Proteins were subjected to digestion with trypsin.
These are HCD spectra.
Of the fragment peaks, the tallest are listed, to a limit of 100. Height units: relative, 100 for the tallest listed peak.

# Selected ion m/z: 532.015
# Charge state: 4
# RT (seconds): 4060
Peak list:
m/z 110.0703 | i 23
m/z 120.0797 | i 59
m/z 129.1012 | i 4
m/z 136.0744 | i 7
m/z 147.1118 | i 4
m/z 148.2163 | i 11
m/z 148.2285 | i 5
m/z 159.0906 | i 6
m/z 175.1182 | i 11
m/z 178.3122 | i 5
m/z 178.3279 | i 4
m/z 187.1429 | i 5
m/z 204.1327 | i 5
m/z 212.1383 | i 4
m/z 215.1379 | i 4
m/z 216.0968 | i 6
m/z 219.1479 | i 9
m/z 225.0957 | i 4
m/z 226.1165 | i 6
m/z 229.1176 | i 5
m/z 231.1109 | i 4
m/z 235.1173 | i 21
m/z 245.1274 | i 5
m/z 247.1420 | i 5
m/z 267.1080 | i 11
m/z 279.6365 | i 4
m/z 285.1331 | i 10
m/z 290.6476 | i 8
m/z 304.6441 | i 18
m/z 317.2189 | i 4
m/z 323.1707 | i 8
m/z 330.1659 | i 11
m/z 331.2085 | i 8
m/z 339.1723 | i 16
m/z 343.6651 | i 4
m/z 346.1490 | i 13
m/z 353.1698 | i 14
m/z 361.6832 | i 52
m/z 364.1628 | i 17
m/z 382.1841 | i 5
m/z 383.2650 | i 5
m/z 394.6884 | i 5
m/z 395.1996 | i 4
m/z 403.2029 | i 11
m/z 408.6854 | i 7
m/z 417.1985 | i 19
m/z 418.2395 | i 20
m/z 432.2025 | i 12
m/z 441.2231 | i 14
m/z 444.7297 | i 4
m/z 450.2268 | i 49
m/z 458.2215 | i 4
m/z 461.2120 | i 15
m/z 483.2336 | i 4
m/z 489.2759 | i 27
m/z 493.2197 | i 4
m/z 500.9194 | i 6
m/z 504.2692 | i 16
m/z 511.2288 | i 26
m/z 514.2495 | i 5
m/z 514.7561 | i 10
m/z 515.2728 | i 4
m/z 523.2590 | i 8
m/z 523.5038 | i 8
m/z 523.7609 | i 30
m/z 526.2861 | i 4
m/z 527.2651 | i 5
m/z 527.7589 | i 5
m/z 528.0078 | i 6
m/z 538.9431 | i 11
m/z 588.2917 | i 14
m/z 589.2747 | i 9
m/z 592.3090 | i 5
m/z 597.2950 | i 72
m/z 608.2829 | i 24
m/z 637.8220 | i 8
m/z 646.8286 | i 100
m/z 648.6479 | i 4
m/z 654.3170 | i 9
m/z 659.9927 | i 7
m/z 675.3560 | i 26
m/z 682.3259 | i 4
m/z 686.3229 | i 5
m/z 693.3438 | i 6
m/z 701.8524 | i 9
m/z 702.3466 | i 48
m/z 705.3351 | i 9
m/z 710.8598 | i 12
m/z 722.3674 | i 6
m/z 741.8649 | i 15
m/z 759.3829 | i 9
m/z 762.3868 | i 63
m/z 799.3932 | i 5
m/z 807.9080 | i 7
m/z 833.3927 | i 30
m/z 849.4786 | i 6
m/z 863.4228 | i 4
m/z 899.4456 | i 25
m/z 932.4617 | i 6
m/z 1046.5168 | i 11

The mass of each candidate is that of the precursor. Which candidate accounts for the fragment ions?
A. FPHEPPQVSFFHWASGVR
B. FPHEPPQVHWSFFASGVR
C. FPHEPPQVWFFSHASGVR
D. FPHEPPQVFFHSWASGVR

Chosen: D (FPHEPPQVFFHSWASGVR). Series b and y, matched ions: 22 for A, 21 for B, 21 for C and 28 for D.

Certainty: 99%
What each peak is: imm. H 110.0703, imm. F 120.0797, imm. W 159.0906, y1+ 175.1182, internal-ASG 216.0968, internal-VF-CO 219.1479, internal-HS 225.0957, internal-PQ 226.1165, internal-PH 235.1173, b2+ 245.1274, internal-VF 247.1420, internal-HE 267.1080, internal-FH 285.1331, b5++ 304.6441, internal-PPQ 323.1707, y3+ 331.2085, internal-PHE-H2O 346.1490, b6++ 353.1698, internal-PHE 364.1628, b3+ 382.1841, b7-NH3++ 408.6854, b7++ 417.1985, y4+ 418.2395, internal-FFH 432.2025, y8-H2O++ 441.2231, y8++ 450.2268, b8-NH3++ 458.2215, internal-PHEP 461.2120, a4+ 483.2336, y5+ 489.2759, b4-H2O+ 493.2197, b4+ 511.2288, y9-H2O++ 514.7561, y9++ 523.7609, p-NH3++++ 527.7589, p-NH3++++ isotope 528.0078, y14+++ 538.9431, y10-H2O++ 588.2917, y10++ 597.2950, b5+ 608.2829, y11-H2O++ 637.8220, y11++ 646.8286, y17+++ 659.9927, y6+ 675.3560, b11++ 682.3259, internal-PHEPPQ 686.3229, y12-H2O++ 701.8524, y12-NH3++ 702.3466, b6+ 705.3351, y12++ 710.8598, y13++ 759.3829, y7+ 762.3868, y14-NH3++ 799.3932, y14++ 807.9080, b7+ 833.3927, y15-H2O++ 863.4228, y8+ 899.4456, b8+ 932.4617, y9+ 1046.5168